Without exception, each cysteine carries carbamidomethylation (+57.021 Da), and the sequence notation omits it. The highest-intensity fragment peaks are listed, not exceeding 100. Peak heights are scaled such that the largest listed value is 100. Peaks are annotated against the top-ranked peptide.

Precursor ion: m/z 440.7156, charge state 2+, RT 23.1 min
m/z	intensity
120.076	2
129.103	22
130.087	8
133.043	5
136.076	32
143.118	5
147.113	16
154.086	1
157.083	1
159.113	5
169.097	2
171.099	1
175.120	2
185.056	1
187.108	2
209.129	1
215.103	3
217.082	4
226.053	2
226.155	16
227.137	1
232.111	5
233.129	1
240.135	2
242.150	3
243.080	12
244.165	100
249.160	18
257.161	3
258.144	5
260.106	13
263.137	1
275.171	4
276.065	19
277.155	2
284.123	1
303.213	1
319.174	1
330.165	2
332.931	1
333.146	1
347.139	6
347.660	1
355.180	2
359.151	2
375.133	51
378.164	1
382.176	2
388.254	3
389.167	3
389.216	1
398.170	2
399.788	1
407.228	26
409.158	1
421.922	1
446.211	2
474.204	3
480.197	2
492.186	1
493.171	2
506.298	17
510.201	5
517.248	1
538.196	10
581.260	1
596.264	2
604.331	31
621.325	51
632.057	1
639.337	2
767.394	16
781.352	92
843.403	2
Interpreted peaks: 147.113 y1+ | 244.165 y2+ | 407.228 y3+ | 506.298 y4+ | 621.325 y5+ | 781.352 y6+ | 260.106 b2+ | 375.133 b3+ | 474.204 b4+ | 129.103 y1-H2O+ | 130.087 y1-NH3+ | 226.155 y2-H2O+ | 227.137 y2-NH3+ | 389.216 y3-H2O+ | 382.176 y6-H2O++ | 232.111 a2+ | 347.139 a3+ | 187.108 internal DV-CO | 215.103 internal DV | 263.137 internal VY | 276.065 internal CD | 378.164 internal DVY | 538.196 internal CDVY | 133.043 imm(C(cam)) | 136.076 imm(Y)
Best hit: VCDVYPK
Assignment confidence: 0.99
Alternatives: -
Modifications: only the fixed ones
Chemical formula: C39H61N9O12S
Monoisotopic mass: 879.4160 Da
Error: +0.7 ppm
Neutral mass: 879.417 Da

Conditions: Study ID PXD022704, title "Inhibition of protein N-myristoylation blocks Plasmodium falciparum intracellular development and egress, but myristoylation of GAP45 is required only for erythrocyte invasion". The sample is from Plasmodium falciparum 3D7. The sample: strain: 3D7; material: schizont-stage parasites (saponin-lysed infected erythrocytes); treatment: vehicle (DMSO); time: 11 hours labelling, 34 to 45 hours post-invasion; medium: RPMI 1640 with Albumax II; extract: YnMyr-labelled proteins, neutravidin enriched. The proteins underwent trypsin digestion. Acquisition was done on Q Exactive.